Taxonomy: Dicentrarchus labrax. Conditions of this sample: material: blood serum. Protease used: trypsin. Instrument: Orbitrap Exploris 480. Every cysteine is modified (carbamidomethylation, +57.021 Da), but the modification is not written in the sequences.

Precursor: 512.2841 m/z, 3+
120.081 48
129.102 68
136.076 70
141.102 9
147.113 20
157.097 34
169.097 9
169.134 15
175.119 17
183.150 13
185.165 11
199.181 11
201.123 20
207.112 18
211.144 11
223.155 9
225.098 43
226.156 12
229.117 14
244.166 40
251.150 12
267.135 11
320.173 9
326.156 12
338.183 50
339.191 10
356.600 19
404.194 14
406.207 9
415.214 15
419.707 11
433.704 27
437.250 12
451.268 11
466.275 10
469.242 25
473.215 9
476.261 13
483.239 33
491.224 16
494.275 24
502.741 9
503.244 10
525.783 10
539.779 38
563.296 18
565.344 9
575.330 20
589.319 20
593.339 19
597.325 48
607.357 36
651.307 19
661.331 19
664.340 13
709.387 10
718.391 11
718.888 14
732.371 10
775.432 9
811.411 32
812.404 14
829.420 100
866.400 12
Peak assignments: y2 267.14; y3 404.19; y4 491.22; y6 661.33; y7 732.37; y8 829.42; y8^2 415.21; y14^2 718.39; b2 157.10; b6 593.34; b10^2 466.28; y4-H2O 473.22; y8-H2O 811.41; y8-H2O^2 406.21; y14-H2O^2 709.39; b6-H2O 575.33; a2 129.10; a6 565.34; ISH-H2O internal 320.17; ISH internal 338.18; VISH internal 437.25; ISHI internal 451.27; PAGISH internal 563.30; Imm-F 120.08; y14^2 iso1 718.89
Best candidate: VGVISHIPAGISHTF, firm
Mods: none
Formula: C71H111N19O19
Intensity explained: 43%
Cleavages seen: 10 of 14
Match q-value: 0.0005
Source protein: Fucose binding lectin (B5AXH0)
Location: 118-132
Protein's organism: Dicentrarchus labrax
Measured neutral mass: 1533.830 Da
Cleavage: one end was not made by the enzyme
Order not shown by the fragments: V3-H6, T14-F15